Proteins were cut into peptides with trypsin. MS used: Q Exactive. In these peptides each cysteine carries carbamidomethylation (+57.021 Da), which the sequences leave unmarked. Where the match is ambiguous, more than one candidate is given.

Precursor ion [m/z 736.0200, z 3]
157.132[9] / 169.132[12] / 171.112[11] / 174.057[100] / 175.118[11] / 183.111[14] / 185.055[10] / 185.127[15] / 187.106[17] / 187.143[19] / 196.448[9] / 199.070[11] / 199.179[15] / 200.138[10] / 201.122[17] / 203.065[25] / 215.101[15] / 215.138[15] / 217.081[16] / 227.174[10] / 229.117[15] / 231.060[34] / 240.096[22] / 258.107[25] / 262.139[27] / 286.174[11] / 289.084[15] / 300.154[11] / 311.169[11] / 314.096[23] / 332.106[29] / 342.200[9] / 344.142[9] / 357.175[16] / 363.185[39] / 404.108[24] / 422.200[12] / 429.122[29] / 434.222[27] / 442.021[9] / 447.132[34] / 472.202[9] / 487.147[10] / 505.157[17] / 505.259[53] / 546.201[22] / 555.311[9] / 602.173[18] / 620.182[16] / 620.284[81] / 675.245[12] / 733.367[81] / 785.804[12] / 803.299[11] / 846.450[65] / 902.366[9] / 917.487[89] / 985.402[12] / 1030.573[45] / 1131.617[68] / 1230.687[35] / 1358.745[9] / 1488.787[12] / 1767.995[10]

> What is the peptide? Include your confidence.
[Acetyl]-MDDTDVEQVTLALLDAATDK (confidence 0.99)

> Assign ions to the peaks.
y2 262.139, y3 363.185, y4 434.222, y5 505.259, y6 620.284, y7 733.367, y8 846.450, y9 917.487, y10 1030.573, y11 1131.617, y12 1230.687, y13 1358.745, b1 174.057, b2 289.084, b3 404.108, b4 505.157, b5 620.182, b4-H2O 487.147, b5-H2O 602.173, int. LA-CO 157.132, int. VT-H2O 183.111, int. LA 185.127, int. DV-CO 187.106, int. TL-CO 187.143, int. DT-H2O 199.070, int. LL-CO 199.179, int. VT 201.122, int. DD-CO 203.065, int. DV 215.101, int. TL 215.138, int. DT 217.081, int. LL 227.174, int. VE 229.117, int. DD 231.060, int. EQ-H2O 240.096, int. EQ 258.107, int. TLA 286.174, int. LDA 300.154, int. DDT-H2O 314.096, int. DDT 332.106, int. LLD 342.200, int. DVE 344.142, int. VEQ 357.175, int. DDTD 447.132, int. DVEQ 472.202

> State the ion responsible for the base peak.
Identity of m/z 174.057: b1 - the first residue (M), charge 1+.

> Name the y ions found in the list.
y2, y3, y4, y5, y6, y7, y8, y9, y10, y11, y12 and y13.